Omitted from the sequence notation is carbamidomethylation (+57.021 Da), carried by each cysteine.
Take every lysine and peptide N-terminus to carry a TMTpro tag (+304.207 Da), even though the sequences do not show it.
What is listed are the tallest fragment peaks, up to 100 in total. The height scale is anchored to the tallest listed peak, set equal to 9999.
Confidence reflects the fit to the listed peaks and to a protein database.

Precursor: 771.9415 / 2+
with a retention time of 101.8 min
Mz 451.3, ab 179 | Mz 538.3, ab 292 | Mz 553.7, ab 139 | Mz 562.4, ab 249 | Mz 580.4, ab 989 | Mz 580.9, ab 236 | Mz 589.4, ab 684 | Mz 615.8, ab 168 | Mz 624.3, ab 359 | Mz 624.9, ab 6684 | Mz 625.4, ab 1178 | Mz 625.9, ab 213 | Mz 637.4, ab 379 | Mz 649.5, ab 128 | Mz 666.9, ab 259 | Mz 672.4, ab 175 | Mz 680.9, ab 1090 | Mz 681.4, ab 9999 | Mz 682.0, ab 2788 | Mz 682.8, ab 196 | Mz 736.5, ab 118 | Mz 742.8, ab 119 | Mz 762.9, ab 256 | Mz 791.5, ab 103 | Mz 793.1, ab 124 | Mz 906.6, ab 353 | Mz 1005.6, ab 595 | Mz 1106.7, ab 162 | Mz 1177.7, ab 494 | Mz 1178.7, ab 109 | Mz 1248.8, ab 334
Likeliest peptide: SGLSSGLVTAALY
ID confidence: probable, 90%
Modifications: only the fixed ones
Formula: C63[13C]7H116N14[15N]2O22
Calculated monoisotopic mass: 1541.8626 Da
Precursor error: +3.8 ppm
Share of listed intensity explained: 11%
Cleavage: one end was not made by the enzyme
Residues whose order the peaks leave open: S1-L3, G6-L7, L12-Y13
Fragment matches: b8 = 1005.6, b10 = 1177.7, y6 = 637.4, b7 = 906.6, b11 = 1248.8, y5 = 538.3, precursor-H2O^2 = 762.9, b3 = 562.4, b9 = 1106.7, b5 = 736.5, b10 M+1 = 1178.7

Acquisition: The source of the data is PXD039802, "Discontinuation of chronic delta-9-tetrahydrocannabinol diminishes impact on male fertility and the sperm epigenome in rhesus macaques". Taxonomy: Macaca mulatta. Seminal fluid proteins digested on S-Trap micro with trypsin, labelled with TMTpro 18-plex in two plexes with pooled references; 2D reversed-phase fractionation (20 fractions), 140-min LC, Orbitrap Fusion SPS-MS3. Conditions of this sample: run type: fraction series; material: seminal fluid; mixed conditions: pre-THC, moderate THC, heavy THC and post-discontinuation samples plus pooled reference. Cleavage enzyme: trypsin. The measurements were made on Orbitrap Fusion. Fragment masses are of low resolution, good to about 0.5 m/z.